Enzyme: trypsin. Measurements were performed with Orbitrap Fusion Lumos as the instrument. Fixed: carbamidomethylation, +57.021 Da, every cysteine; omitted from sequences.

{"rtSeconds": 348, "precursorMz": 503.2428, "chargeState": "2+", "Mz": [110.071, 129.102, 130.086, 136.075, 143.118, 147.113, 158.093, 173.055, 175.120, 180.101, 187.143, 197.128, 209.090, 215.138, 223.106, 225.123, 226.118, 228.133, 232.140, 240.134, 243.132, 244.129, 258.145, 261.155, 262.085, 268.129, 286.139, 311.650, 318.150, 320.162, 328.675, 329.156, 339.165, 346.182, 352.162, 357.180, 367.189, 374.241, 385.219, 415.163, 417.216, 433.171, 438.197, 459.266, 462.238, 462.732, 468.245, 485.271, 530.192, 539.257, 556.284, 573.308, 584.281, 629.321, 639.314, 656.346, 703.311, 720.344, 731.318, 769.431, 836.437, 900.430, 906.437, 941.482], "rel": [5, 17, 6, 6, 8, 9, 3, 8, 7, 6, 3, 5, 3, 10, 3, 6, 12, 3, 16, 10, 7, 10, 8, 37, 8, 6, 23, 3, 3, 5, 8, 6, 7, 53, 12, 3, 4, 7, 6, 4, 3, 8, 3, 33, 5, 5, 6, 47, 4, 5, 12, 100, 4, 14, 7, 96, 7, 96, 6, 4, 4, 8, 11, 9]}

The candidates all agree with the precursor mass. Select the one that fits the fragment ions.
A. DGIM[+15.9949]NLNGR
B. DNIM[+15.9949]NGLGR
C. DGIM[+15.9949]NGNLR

Which one? A, DGIM[+15.9949]NLNGR. Matched fragment ions of the b and y series: 10 for A, 2 for B and 8 for C.

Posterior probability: 0.99
Peak labels:
175.120  y(1)
232.140  y(2)
346.182  y(3)
459.266  y(4)
573.308  y(5)
720.344  y(6)
417.216  y(7)^2+
173.055  b(2)
286.139  b(3)
433.171  b(4)
158.093  y(1)-NH3
329.156  y(3)-NH3
556.284  y(5)-NH3
656.346  y(6)-CH4SO
703.311  y(6)-NH3
352.162  y(6)-NH3^2+
769.431  y(7)-CH4SO
385.219  y(7)-CH4SO^2+
268.129  b(3)-H2O
415.163  b(4)-H2O
530.192  b(5)-NH3
258.145  a(3)
228.133  int. NL
262.085  int. M[+15.9949]N
318.150  int. GIM[+15.9949]